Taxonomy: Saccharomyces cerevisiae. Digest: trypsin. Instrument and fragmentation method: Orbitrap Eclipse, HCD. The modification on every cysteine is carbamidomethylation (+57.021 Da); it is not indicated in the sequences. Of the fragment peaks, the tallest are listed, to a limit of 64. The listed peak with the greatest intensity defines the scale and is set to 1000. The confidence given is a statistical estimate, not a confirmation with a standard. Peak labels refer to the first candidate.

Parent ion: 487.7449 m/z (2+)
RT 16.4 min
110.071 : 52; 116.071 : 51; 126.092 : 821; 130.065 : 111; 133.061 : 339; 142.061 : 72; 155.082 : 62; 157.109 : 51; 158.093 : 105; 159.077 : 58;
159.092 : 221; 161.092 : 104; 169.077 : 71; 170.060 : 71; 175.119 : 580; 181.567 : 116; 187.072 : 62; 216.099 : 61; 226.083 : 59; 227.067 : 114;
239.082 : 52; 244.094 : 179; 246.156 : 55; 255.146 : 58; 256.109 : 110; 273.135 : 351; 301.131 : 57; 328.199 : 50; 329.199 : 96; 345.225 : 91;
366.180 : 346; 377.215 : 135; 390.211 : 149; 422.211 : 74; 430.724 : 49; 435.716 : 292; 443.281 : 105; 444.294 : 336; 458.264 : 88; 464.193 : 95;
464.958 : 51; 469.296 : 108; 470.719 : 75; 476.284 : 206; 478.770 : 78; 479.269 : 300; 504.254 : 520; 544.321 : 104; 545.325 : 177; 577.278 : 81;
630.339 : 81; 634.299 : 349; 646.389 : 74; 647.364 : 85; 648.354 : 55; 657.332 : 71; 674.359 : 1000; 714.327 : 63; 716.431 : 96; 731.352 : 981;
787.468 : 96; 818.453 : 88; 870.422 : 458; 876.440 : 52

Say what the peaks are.
126.092: K(ac)-NH3 immonium
157.109: y1-H2O
158.093: y1-NH3
159.092: W immonium
175.119: y1
273.135: a2
301.131: b2
390.211: y3
422.211: y6-NH3²⁺
430.724: y6²⁺
504.254: y4
657.332: y5-NH3
674.359: y5

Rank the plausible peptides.
NWK(+42.01)NSQR
Match confidence: firm
Runners-up: none

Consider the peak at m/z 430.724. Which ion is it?
The signal at m/z 430.724 corresponds to y6²⁺, namely the last 6 residues (WKNSQR), charge 2+.

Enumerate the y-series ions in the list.
y1, y3, y4, y5 and y6.

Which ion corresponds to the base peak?
m/z: 674.359 | Ion: y5 | Description: the last 5 residues (KNSQR), charge 1+

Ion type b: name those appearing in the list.
b2.